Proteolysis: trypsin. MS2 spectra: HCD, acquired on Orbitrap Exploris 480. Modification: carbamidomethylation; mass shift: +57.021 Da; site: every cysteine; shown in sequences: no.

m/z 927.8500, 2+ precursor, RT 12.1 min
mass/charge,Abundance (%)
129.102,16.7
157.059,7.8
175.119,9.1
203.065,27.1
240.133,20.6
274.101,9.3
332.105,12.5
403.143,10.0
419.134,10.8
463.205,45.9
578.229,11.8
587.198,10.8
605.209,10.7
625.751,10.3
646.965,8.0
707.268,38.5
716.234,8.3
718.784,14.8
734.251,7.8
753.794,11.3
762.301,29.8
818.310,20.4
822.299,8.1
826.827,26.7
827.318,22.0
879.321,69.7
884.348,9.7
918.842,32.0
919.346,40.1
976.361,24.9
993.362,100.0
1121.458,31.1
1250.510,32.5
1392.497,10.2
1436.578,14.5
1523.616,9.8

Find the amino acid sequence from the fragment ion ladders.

The precursor is at m/z 927.8500, its charge is 2+, and its neutral mass is 1853.685 Da.

We read the y series from the C-terminus, starting from water plus a proton (19.018):
y1 175.119: +156.101 = R
y3 463.205: +288.086 = a gap (could be C(+57.02) + Q, in either order)
y4 578.229: +115.024 = D
y5 707.268: +129.039 = E
y6 822.299: +115.031 = D
y7 879.321: +57.022 = G
y8 993.362: +114.041 = N
y9 1121.458: +128.096 = K
y10 1250.510: +129.052 = E
y ion 1436.578: +186.068 = a gap (could be W, or A + D, or E + G, in either order)
y ion 1523.616: +87.038 = S
Last y ion to whole peptide (MH+): 331.08 = an unresolved gap

Take a proton (1.007) as the start and read the b series from the N-terminus:
b2 203.065: +202.058 = a gap (could be A + M, or D + S, in either order)
b3 332.105: +129.040 = E
b4 419.134: +87.029 = S
b ion 605.209: +186.075 = a gap (could be W, or A + D, or E + G, in either order)
b ion 734.251: +129.042 = E
b ion 1392.497: +658.246 = an unresolved gap
Mass difference, last b ion to MH+ minus H2O: 444.19 = an unresolved gap

Reading, N- to C-terminus: [202.058]ES[186.075]EKNGDED[288.086]R (unresolved stretches are given as masses).

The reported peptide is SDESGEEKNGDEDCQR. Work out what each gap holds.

202.058 Da is SD, whose residues add up to 202.059.
186.075 Da is GE, whose residues add up to 186.064.
288.086 Da is C(cam)Q, whose residues add up to 288.089.
The whole peptide comes to 1853.697 Da, against 1853.685 measured.

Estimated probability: 99%
Assigned peaks:
175.119: y1
203.065: b2
274.101: ESG internal
332.105: b3
403.143: ESGE internal
419.134: b4
463.205: y3
578.229: y4
587.198: b6-H2O
605.209: b6
625.751: y10++
707.268: y5
716.234: b7-H2O
718.784: y12++
734.251: b7
753.794: y13-NH3++
762.301: y13++
818.310: y14-NH3++
822.299: y6
826.827: y14++
879.321: y7
884.348: y15++
918.842: precursor-H2O++
919.346: precursor-NH3++
976.361: y8-NH3
993.362: y8
1121.458: y9
1250.510: y10
1392.497: b13
1436.578: y12
1523.616: y13